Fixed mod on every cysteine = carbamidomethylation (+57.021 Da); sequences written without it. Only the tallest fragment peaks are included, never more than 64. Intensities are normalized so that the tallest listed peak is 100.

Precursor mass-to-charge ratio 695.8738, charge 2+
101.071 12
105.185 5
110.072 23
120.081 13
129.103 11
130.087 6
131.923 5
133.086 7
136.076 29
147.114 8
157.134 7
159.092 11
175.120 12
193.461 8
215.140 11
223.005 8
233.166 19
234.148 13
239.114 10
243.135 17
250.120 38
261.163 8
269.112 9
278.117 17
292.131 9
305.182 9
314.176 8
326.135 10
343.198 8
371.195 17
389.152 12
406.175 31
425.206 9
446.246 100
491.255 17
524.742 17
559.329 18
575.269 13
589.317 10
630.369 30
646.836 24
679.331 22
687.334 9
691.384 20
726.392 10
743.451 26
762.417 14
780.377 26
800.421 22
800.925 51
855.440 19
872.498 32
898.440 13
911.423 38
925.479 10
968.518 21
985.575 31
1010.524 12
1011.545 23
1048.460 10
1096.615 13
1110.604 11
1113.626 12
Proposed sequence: NYQLELALPAMK
Est. probability: 0.99
PTMs: none
Calculated monoisotopic mass: 1389.7326 Da
Matched intensity: 41%
Bonds covered: 8 of 11
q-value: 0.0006
Protein: Antiviral innate immune response receptor RIG-I (RIGI, O95786)
Neutral mass: 1389.733 Da
Labelled peaks: 446.246: y4, 250.120: a2, 872.498: y8, 406.175: b3, 985.575: y9, 630.369: y6, 136.076: Imm-Y, 743.451: y7, 559.329: y5, 278.117: b2, 371.195: QLE internal, 1096.615: y10-NH3, 1113.626: y10, 389.152: b3-NH3, 101.071: Imm-Q, 129.103: y1-H2O, 147.114: y1, 130.087: y1-NH3

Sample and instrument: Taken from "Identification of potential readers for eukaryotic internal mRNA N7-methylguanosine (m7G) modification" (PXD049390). Derived from Homo sapiens. The sample: strain: HepG2; material: cell lysate; extract: biotinylated RNA probe streptavidin pull-down; fraction: gel band 02. Enzyme: trypsin. These spectra were measured on Orbitrap Fusion Lumos.